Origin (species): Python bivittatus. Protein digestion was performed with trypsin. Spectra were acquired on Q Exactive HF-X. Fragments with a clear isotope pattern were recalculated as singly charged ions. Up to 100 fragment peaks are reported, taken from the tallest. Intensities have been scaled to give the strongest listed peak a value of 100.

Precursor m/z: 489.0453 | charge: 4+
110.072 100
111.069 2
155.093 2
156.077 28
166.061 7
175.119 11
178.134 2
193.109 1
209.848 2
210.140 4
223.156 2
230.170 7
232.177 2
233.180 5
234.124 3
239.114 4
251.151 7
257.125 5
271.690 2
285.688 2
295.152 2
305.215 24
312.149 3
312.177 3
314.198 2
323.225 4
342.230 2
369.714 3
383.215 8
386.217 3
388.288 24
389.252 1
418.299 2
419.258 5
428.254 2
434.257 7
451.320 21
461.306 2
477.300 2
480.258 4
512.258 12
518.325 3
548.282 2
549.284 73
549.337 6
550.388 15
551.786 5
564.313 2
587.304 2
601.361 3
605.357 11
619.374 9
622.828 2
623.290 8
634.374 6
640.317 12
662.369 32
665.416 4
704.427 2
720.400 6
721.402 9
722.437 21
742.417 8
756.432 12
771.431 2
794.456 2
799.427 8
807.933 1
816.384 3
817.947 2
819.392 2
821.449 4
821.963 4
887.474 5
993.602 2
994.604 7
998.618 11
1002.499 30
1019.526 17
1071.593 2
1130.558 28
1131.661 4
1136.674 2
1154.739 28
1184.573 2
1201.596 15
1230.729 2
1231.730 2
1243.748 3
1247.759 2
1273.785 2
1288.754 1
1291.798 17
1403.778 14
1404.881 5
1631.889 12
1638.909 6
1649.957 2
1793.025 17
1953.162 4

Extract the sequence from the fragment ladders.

Converting the precursor at m/z 489.0453 (4+) to neutral mass gives 1952.152 Da.

Reading from the C-terminal end, the y series starts at water plus a proton (19.018):
y1 451.320: +432.302 = K(+304.21)
y2 550.388: +99.068 = V
y3 665.416: +115.028 = D
y4 722.437: +57.021 = G
y5 1154.739: +432.302 = K(+304.21)
y6 1291.798: +137.059 = H
y7 1404.881: +113.083 = L/I
Going from the last y ion to the whole peptide (MH+): 548.28 = a gap that may be D + E, or M(+15.99) + P, after taking off the terminal +304.21 (this step gives no order)

From a start of one proton (1.007), the b ions read from the N-terminal end:
b1 434.257: +433.250 = E with the terminal +304.21
b2 549.284: +115.027 = D
b3 662.369: +113.085 = L/I
b4 799.427: +137.058 = H
b5 1231.730: +432.303 = K(+304.21)
b6 1288.754: +57.024 = G
b7 1403.778: +115.024 = D
Whole peptide (MH+, less water) minus the last b ion: 531.37 = a gap that may be K(+304.21) + V (this step gives no order)

The peptide that matches is [+304.2071]-EDIHK[+304.2071]GDVK[+304.2071], with a calculated mass of 1952.151 Da. Note that the steps do not separate L from I.

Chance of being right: 99%
Ions assigned: 110.072 (imm. H); 549.284 (b2); 662.369 (b3); 1154.739 (y5); 305.215 (cleaved tag); 451.320 (y1); 722.437 (y4); 1291.798 (y6); 550.388 (y2); 1403.778 (b7); 605.357 (internal K[+304.2071]GD); 742.417 (internal HK[+304.2071]GD); 799.427 (b4); 251.151 (internal IH); 434.257 (b1); 634.374 (a3); 1404.881 (y7); 1953.162 (prec); 665.416 (y3); 223.156 (internal IH-CO); 1231.730 (b5); 704.427 (y4-H2O); 771.431 (a4); 1273.785 (y6-H2O); 1288.754 (b6)